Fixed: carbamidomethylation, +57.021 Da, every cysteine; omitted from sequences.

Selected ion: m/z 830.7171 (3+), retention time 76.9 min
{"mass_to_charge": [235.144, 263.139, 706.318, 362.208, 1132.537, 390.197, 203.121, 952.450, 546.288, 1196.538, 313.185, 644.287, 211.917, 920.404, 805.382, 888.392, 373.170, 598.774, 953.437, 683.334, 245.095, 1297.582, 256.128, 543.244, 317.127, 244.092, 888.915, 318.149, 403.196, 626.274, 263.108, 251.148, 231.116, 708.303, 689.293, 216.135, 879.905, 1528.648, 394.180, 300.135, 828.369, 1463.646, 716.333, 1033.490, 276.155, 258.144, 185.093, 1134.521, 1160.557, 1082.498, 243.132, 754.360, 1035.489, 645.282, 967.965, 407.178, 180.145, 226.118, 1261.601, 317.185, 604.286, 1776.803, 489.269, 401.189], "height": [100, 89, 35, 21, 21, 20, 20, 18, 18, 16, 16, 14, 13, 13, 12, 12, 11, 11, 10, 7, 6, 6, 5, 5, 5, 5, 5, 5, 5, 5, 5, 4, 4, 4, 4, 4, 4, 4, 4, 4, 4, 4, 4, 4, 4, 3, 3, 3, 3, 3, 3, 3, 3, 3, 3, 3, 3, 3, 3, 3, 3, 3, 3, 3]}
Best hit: YVVMSAPSKDDTPM(ox)FVCGVNEK [high, 99%]
PTMs: oxidation on M14
Molecular formula: C107H168N26O36S3
Bonds covered: 13 of 21
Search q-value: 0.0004
Neutral mass: 2489.129 Da
Residues the ladder does not order: Y1-V2, M4-A6, P7-S8, K9-D11, P13-M14, E21-K22
Matched peaks:
235.144  a2
263.139  b2
706.318  y6
362.208  b3
1132.537  y10-CH4SO
390.197  y3
203.121  VM-CO internal
952.450  y8
546.288  y5
1196.538  y10
313.185  PSK internal
644.287  PSKDDT internal
920.404  y16^2+
805.382  y7
373.170  y3-NH3
598.774  y10^2+
245.095  PM(ox) internal
1297.582  y11
256.128  SAP internal
317.127  VCG internal
244.092  NE internal
318.149  VMS internal
403.196  y7^2+
231.116  VM internal
689.293  y6-NH3
216.135  SK internal
394.180  M(ox)FV internal
300.135  VMS-H2O internal
828.369  y14^2+
1463.646  y13-CH4SO
276.155  y2
258.144  y2-H2O
185.093  PS internal
1035.489  y9-CH4SO
489.269  y4

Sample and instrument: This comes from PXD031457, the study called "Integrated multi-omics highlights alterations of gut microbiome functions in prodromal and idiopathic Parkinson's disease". Experimental condition: organism: human gut metagenome; material: feces. Enzymatic digestion was performed using trypsin. The measurements were made on Q Exactive HF.